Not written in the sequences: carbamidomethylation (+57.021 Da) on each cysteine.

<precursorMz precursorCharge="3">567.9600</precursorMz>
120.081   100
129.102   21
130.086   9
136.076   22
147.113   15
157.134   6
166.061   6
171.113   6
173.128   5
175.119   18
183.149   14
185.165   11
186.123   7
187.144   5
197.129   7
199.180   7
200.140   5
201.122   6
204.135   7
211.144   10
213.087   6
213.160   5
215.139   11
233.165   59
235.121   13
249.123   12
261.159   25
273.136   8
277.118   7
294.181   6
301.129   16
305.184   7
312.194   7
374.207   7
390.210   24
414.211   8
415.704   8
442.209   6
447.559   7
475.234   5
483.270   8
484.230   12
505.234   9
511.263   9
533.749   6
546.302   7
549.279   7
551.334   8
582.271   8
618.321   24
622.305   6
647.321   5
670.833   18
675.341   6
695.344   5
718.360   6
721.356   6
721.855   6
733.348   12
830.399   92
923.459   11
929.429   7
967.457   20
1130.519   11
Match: FLTPIYHPN(+0.98)IDSAGR (prob. 90%)
Modifications: deamidation on N9; Chemical formula: C78H116N20O23; Calculated mass: 1700.8522 Da; Error: +3.5 ppm; Explained intensity: 72%
Peak assignments:
Imm-F 120.08
Imm-Y 136.08
y1 175.12
int. PI-CO 183.15
int. LT-CO 187.14
int. LT-H2O 197.13
int. PI 211.14
int. PN(+0.98) 213.09
int. LT 215.14
a2 233.17
int. HP 235.12
b2 261.16
int. YH-CO 273.14
int. LTP-H2O 294.18
int. YH 301.13
int. LTP 312.19
int. PIY 374.21
y4 390.21
int. IYH 414.21
y8^2 415.70
y12^3 447.56
y9^2 484.23
y5 505.23
int. PIYH 511.26
y6 618.32
y11^2 622.31
y12^2 670.83
y13^2 721.36
y13^2 13C 721.86
y7 733.35
y8 830.40
y9 967.46
y10 1130.52

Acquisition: The sample is from Homo sapiens. Conditions of this sample: run type: fraction series; strain: HEK293; material: cells; dose: 250 µg peptide; fraction: 06. Protein digestion was performed with trypsin. These are HCD spectra.